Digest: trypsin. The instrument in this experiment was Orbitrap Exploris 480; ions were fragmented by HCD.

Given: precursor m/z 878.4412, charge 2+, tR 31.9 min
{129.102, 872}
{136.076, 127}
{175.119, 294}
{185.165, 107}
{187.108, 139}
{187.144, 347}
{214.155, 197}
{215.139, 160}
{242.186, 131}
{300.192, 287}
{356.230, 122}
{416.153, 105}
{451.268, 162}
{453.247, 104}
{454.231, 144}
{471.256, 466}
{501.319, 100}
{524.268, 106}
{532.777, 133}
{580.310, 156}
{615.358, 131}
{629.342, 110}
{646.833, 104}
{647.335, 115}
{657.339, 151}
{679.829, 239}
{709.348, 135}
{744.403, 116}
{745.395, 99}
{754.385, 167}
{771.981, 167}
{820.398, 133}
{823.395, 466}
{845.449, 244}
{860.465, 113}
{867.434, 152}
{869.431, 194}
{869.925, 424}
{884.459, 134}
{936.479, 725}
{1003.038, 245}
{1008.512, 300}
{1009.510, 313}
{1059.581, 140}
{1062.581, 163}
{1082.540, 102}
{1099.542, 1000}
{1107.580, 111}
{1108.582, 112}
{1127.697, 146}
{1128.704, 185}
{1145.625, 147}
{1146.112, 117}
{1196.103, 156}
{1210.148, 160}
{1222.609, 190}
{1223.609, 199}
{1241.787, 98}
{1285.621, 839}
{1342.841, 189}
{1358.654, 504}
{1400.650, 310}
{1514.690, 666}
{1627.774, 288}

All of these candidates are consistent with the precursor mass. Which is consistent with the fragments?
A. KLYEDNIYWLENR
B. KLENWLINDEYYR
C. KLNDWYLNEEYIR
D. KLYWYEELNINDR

C; KLNDWYLNEEYIR. Number of matched b and y ions: 6 for A, 4 for B, 17 for C and 6 for D.

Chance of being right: 99%
Peaks accounted for: immonium Y (136.08), y1 (175.12), b2 (242.19), b3 (356.23), y3 (451.27), b4-H2O (453.25), b4-NH3 (454.23), b4 (471.26), b8++ (524.27), y4 (580.31), a5 (629.34), b5 (657.34), y5 (709.35), b6 (820.40), y6 (823.40), prec-H2O++ (869.43), prec-NH3++ (869.93), y7 (936.48), y8 (1099.54), y9 (1285.62), y10 (1400.65), y11 (1514.69), y12 (1627.77)
Apparently also in the isolation window: QILDSRGNPTVEVDVYTENGVLGR (3+), giving y6 (615.36), y7 (744.40), y8 (845.45), b8 (884.46), y9 (1008.51), y10 (1107.58), y11 (1222.61)